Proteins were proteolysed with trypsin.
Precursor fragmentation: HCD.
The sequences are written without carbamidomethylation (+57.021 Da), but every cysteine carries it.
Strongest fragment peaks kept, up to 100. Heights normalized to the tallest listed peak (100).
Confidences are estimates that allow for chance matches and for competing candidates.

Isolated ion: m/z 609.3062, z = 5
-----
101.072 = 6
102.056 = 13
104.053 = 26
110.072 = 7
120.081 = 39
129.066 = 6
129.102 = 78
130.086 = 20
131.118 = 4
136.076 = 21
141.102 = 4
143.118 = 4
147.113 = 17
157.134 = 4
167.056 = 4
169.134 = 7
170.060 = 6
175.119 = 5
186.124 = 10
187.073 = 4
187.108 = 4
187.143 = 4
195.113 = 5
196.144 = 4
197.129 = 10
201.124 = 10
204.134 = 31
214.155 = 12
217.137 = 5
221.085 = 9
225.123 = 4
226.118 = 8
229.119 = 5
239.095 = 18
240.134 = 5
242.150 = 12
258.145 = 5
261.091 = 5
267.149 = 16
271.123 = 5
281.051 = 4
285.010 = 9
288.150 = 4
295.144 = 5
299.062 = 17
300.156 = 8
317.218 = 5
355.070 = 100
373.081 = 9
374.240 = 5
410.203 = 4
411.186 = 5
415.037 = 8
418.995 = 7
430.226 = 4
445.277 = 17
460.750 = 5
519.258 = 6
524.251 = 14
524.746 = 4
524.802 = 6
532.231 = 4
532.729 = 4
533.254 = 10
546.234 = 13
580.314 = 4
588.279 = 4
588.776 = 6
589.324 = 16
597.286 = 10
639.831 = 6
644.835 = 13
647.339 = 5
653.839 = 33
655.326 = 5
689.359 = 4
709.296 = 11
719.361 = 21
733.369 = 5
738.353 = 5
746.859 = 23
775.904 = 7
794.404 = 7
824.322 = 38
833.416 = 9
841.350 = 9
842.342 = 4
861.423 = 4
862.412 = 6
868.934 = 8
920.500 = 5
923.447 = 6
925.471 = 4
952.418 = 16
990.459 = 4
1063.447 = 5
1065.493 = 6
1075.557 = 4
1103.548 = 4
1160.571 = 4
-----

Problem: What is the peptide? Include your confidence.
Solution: MREEYDKIQIADLMEEKFRGDAGLGK (99%)

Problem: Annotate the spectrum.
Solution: 147.113 [y1] | 204.134 [y2] | 317.218 [y3] | 374.240 [y4] | 445.277 [y5] | 920.500 [y9] | 460.750 [y9^2] | 524.802 [y10^2] | 589.324 [y11^2] | 719.361 [y13^2] | 775.904 [y14^2] | 833.416 [y15^2] | 925.471 [y17^2] | 288.150 [b2] | 546.234 [b4] | 709.296 [b5] | 824.322 [b6] | 952.418 [b7] | 1065.493 [b8] | 533.254 [b8^2] | 597.286 [b9^2] | 746.859 [b12^2] | 129.102 [y1-18] | 130.086 [y1-17] | 186.124 [y2-18] | 187.108 [y2-17] | 580.314 [y11-18^2] | 644.835 [y12-18^2] | 271.123 [b2-17] | 524.251 [b8-18^2] | 524.746 [b8-17^2] | 588.279 [b9-18^2] | 588.776 [b9-17^2] | 738.353 [b12-17^2] | 794.404 [b13-18^2] | 129.066 [int. AG] | 187.073 [int. AD] | 201.124 [int. DL-28] | 214.155 [int. IQ-28] | 229.119 [int. DL] | 240.134 [int. EK-18] | 242.150 [int. IQ] | 258.145 [int. EK] | 261.091 [int. ME] | 300.156 [int. IAD] | 101.072 [imm(Q)] | 102.056 [imm(E)] | 104.053 [imm(M)] | 120.081 [imm(F)] | 136.076 [imm(Y)]

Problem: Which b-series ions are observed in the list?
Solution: b2, b4, b5, b6, b7, b8, b9 and b12.

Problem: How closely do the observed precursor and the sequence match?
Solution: Computed m/z 609.3063, giving -0.1 ppm error.

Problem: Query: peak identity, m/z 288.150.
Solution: The peak at m/z 288.150 is the ion b2, which here means the first 2 residues (MR), charge 1+.

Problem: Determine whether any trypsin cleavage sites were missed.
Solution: Cleavage did not occur after R2, K7, K17 and R19; the total is 4.